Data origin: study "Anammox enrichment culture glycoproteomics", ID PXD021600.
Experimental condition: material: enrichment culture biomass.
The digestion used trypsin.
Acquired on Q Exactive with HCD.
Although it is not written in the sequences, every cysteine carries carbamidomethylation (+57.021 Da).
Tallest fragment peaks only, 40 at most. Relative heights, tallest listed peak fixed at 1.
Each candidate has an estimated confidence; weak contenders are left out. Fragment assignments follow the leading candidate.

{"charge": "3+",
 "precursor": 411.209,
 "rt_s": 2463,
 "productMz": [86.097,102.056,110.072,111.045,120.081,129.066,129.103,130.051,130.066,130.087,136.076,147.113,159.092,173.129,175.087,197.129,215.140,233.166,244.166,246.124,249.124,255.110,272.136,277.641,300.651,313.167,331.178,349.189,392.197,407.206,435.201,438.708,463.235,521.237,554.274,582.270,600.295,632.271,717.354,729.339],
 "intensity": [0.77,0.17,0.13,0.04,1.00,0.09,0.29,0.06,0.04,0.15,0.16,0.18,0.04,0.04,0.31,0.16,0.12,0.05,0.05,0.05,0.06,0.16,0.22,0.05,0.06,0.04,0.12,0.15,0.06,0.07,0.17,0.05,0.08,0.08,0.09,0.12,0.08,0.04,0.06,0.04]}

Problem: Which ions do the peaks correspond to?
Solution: y(1) = 147.113 | y(4) = 392.197 | y(5) = 463.235 | y(6) = 600.295 | y(6)²⁺ = 300.651 | y(7) = 729.339 | y(8)²⁺ = 438.708 | y(1)-H2O = 129.103 | y(1)-NH3 = 130.087 | a(1) = 102.056 | a(2) = 215.140 | internal AG = 129.066 | immonium L/I = 86.097 | immonium H = 110.072 | immonium F = 120.081

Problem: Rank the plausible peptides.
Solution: EIIFEHAGGMK
Confidence: 0.90
Alternative assignments: nothing close

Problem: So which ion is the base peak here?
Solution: m/z 120.081, ion immonium F, the immonium ion of phenylalanine.